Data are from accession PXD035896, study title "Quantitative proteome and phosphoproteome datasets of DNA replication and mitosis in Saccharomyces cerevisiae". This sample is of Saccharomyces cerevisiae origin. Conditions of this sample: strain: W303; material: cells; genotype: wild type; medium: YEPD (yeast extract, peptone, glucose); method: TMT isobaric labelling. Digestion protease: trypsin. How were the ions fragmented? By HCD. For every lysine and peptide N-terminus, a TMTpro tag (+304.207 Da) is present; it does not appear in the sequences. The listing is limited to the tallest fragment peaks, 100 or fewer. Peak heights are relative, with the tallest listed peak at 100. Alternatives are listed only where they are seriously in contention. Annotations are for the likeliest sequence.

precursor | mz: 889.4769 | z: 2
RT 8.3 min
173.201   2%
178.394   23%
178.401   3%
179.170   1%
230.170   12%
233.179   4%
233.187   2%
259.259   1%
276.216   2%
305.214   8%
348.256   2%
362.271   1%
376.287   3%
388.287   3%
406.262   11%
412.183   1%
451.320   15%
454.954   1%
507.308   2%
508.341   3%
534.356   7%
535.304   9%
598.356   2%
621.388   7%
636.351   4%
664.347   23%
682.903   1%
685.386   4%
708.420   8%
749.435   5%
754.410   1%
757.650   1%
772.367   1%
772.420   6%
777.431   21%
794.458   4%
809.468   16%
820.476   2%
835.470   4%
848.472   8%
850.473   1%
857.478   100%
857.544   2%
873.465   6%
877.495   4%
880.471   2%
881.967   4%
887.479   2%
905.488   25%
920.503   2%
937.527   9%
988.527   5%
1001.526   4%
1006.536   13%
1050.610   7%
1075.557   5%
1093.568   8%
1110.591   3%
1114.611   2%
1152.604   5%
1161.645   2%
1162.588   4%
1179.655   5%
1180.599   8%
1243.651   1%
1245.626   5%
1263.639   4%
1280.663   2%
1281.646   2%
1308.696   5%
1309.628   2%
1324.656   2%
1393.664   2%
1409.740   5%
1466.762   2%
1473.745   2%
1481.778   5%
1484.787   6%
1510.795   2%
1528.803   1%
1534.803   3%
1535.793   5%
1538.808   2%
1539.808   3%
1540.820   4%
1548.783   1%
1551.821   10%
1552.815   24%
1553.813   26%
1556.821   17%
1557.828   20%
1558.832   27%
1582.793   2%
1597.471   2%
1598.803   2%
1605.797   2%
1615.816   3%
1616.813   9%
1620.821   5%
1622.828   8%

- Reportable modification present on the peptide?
  Yes. Modification list: oxidation on M9.

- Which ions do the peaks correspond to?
  305.21,whole tag
406.26,b1
451.32,y1
507.31,a2
534.36,y2-CH4SO
535.30,b2
598.36,y2
621.39,y3-CH4SO
636.35,a3
664.35,b3
685.39,y3
708.42,y4-CH4SO
749.44,a4
754.41,y4-H2O
772.42,y4
777.43,b4
809.47,y5-CH4SO
857.48,precursor-CH4SO^2
873.47,y5
877.50,a5
880.47,precursor-H2O^2
887.48,b5-H2O
905.49,b5
937.53,y6-CH4SO
988.53,b6-H2O
1001.53,y6
1006.54,b6
1050.61,y7-CH4SO
1075.56,b7-H2O
1093.57,b7
1114.61,y7
1152.60,a8
1162.59,b8-H2O
1179.66,y8-CH4SO
1180.60,b8
1243.65,y8
1263.64,b9-CH4SO
1308.70,y9-CH4SO
1309.63,b9-H2O

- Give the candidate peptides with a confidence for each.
  TEELQTSSM[Oxidation]K
Estimated confidence: 99%
Next best: -

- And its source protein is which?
  Import motor subunit, mitochondrial (SSC1, P0CS90), residues 617 to 626.

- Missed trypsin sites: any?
  The peptide contains none.